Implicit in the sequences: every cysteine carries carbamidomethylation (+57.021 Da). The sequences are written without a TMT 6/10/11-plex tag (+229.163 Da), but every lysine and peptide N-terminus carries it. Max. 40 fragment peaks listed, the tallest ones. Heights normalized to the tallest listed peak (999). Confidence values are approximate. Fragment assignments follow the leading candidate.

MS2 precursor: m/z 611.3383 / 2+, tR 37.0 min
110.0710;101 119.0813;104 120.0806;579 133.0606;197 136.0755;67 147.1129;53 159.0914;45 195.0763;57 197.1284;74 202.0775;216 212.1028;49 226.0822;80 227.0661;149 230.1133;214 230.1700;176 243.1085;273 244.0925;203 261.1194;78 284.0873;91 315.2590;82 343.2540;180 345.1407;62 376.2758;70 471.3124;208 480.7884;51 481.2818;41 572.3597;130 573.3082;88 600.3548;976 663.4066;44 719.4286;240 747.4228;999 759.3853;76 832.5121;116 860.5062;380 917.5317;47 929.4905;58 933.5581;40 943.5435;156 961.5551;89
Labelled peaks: 747.4228 is b4, 600.3548 is b3, 120.0806 is immonium F, 860.5062 is b5, 243.1085 is y2-H2O, 719.4286 is a4, 230.1133 is int. TQ, 471.3124 is b2, 244.0925 is y2-NH3, 133.0606 is y1, 343.2540 is b1, 230.1700 is intact tag, 943.5435 is b6-H2O, 572.3597 is a3, 832.5121 is a5, 961.5551 is b6, 315.2590 is a1, 261.1194 is y2, 345.1407 is y3-NH3, 212.1028 is int. TQ-H2O, 933.5581 is a6
Interpretation: IQEFLTQN, probability 99%
Intensity explained: 78% | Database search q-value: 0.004 | Protein: Dipeptidase PepE (pepE, A0A411DQ97) | Position in protein: 177-184 | Precursor neutral mass: 1220.662 Da | Cleavage: one end was not made by the enzyme

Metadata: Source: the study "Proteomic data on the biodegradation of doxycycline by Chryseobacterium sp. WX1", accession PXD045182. Organism: Chryseobacterium sp. P567. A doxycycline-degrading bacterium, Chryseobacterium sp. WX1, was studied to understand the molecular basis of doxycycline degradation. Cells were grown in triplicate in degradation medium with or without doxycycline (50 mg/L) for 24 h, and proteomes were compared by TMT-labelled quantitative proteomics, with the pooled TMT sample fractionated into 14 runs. Recorded for this sample: strain: WX1; material: cells; time: 24 h; medium: doxycycline degradation medium. Proteolysis was carried out with trypsin. Which instrument and fragmentation? Orbitrap Exploris 480 and HCD.